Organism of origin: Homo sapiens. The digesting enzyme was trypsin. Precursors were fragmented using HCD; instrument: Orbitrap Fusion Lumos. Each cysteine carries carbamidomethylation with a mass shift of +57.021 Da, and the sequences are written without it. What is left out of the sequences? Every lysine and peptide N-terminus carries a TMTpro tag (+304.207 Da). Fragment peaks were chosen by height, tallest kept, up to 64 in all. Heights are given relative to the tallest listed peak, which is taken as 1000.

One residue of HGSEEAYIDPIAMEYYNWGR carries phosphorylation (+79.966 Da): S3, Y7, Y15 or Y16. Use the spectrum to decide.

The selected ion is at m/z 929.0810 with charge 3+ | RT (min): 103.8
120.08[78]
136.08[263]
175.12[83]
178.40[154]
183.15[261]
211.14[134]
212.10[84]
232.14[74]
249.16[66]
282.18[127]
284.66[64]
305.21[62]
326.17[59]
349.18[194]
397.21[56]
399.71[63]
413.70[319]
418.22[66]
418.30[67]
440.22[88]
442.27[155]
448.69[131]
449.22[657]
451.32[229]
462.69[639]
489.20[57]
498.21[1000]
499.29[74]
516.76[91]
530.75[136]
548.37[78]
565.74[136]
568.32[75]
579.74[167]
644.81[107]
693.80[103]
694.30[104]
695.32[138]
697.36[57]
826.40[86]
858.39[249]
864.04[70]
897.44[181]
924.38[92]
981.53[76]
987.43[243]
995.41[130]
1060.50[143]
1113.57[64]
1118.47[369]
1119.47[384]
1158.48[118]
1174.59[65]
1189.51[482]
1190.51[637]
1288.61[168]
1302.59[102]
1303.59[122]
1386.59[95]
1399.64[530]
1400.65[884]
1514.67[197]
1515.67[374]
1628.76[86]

The residue carrying it is S3: HGS[Phospho]EEAYIDPIAMEYYNWGR. b5++ at 462.69, b6++ at 498.21 and b6 at 995.41: consistent with S3, not with Y7. The modification must be on S3, not on Y15, to fit b5++ at 462.69, b6++ at 498.21 and y11 at 1399.64. For b5++ at 462.69, b6++ at 498.21 and y11 at 1399.64, S3 gives a match and placement on Y16 gives none.

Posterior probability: 0.99
Peak assignments:
imm(Y)	136.08
y1	175.12
internal-PI-CO	183.15
internal-PI	211.14
y2	232.14
internal-PIA	282.18
b3-H3PO4++	284.66
intact tag	305.21
internal-IDP	326.17
b4-H3PO4++	349.18
internal-DPIA	397.21
b5-H3PO4++	413.70
y3	418.22
b1	442.27
b6-H3PO4++	449.22
b5++	462.69
b6-H2O++	489.20
b6++	498.21
b2	499.29
b7-H3PO4++	530.75
b3-H3PO4	568.32
b7++	579.74
b9-H3PO4++	644.81
b9++	693.80
b9++ iso1	694.30
y5	695.32
b4-H3PO4	697.36
b5-H3PO4	826.40
y6	858.39
b6-H3PO4	897.44
b5	924.38
y7	987.43
b6	995.41
b7-H3PO4	1060.50
y8	1118.47
y8 iso1	1119.47
b7	1158.48
y9	1189.51
y9 iso1	1190.51
b9-H3PO4	1288.61
y10	1302.59
y10 iso1	1303.59
b9	1386.59
y11	1399.64
y11 iso1	1400.65
y12	1514.67